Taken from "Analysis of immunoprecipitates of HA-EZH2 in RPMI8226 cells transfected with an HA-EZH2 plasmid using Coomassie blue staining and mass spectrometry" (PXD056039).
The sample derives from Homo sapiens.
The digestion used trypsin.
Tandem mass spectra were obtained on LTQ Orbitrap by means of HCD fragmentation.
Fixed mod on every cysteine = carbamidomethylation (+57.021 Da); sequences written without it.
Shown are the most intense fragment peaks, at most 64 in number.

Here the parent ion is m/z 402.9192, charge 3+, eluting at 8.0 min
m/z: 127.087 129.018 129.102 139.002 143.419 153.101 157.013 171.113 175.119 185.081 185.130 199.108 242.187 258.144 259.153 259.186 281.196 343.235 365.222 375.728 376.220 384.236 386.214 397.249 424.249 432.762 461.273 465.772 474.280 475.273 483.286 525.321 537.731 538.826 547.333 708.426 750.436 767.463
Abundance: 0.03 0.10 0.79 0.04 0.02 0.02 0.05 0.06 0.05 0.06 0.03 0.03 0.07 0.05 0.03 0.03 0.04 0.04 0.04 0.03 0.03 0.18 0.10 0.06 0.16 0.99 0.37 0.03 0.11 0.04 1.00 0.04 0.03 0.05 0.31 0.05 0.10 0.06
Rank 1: IKTPPKRPGGR, 99%
Modifications: none
Precursor mass error: +0.1 ppm
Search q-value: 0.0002
Protein match: Histone-lysine N-methyltransferase EZH2 (EZH2, Q15910)
Taxon: Homo sapiens
Precursor neutral mass: 1205.736 Da
Order not fixed by the main ion series: P5-R7, P8-G10
Fragment ions: 171.113 = int(TP-CO); 175.119 = y1; 199.108 = int(TP); 242.187 = b2; 343.235 = b3; 365.222 = y10+++; 384.236 = y7++; 386.214 = y4; 424.249 = y8-NH3++; 432.762 = y8++; 474.280 = y9-H2O++; 483.286 = y9++; 538.826 = y10-NH3++; 547.333 = y10++; 750.436 = y7-NH3; 767.463 = y7